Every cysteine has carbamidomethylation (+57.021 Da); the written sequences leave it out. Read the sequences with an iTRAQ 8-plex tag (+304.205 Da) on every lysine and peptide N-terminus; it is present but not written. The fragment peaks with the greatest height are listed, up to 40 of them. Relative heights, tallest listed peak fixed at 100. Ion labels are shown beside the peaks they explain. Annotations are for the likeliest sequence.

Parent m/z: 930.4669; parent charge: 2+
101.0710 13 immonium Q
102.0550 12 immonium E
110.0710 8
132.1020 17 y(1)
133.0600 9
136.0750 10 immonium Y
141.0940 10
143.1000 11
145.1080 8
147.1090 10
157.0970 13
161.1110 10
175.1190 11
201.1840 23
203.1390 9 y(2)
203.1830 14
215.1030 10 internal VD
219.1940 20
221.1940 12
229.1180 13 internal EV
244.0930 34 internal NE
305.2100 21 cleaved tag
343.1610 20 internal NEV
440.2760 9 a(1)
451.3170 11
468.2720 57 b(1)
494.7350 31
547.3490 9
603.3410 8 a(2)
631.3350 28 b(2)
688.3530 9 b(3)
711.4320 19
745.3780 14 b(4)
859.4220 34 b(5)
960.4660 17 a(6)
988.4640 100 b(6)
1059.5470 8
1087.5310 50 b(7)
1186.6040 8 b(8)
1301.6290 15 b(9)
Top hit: YYGGNEVVDQVEAL (0.99)
Modified residues: only the fixed ones
Elemental formula: C76[13C]7H126N19[15N]O28
Share of listed intensity explained: 68%
Bonds covered: 11 of 13
From protein: Serine hydroxymethyltransferase (PTTT1_LOCUS44092, A0A8J9TKJ8)
Residues: 64-77
Species: Phaeodactylum tricornutum
Precursor neutral mass: 1858.919 Da
Cleavage: one end was not made by the enzyme

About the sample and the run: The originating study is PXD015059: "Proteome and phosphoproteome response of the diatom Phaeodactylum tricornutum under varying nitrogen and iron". Derived from Phaeodactylum tricornutum. Sample details: material: cells. Enzyme: trypsin. Recorded on LTQ Orbitrap Velos.